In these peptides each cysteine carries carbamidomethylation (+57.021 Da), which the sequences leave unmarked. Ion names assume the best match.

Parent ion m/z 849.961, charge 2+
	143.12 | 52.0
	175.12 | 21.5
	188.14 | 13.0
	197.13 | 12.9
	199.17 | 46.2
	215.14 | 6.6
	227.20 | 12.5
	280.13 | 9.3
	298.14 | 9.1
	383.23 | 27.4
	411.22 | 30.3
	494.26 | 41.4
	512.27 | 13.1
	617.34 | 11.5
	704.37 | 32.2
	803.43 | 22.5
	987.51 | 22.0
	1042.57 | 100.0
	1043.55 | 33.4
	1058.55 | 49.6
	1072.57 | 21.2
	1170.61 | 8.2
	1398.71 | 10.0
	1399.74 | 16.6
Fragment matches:
y1 +R: 175.12
y6: 617.34
y7 +S: 704.37
y8 +V: 803.43
y11 +PAS: 1058.55
Interpretation: QAVLTQPASVSGSLGQR
Confidence: probable, 90%
Competing matches: nothing close
Modified residues: none | Molecular formula: C71H123N23O25 | Calculated mass: 1697.9060 Da | Intensity explained: 22% | Bonds covered: 5 of 16 | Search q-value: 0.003 | Order not shown by the fragments: Q1-Q6, P7-S9, G12-Q16

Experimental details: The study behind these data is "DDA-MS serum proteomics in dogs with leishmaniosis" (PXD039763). organism=Canis lupus familiaris. Experimental condition: material: serum; extract: SCX elution 100 mM NH4HCO3. Digestion was done with trypsin. The data come from Q Exactive.